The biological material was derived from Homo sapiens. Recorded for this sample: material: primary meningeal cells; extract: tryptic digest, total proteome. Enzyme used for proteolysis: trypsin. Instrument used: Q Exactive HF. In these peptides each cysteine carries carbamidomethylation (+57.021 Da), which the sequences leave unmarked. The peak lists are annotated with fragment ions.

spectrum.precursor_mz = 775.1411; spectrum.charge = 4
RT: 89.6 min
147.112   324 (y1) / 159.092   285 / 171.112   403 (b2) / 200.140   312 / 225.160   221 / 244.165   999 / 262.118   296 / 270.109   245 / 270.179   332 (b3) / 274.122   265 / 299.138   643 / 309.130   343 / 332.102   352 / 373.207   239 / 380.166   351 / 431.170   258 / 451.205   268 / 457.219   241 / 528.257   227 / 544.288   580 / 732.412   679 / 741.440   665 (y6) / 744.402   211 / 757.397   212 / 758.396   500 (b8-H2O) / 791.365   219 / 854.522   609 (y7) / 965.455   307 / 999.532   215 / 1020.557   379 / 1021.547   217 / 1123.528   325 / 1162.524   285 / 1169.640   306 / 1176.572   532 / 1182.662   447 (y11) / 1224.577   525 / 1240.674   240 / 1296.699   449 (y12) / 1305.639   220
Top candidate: IGVFNTSGGSHSGQNSGTLNGGDVINLRPNK
Estimated confidence: low, 60%
Observed mass: 3096.535 Da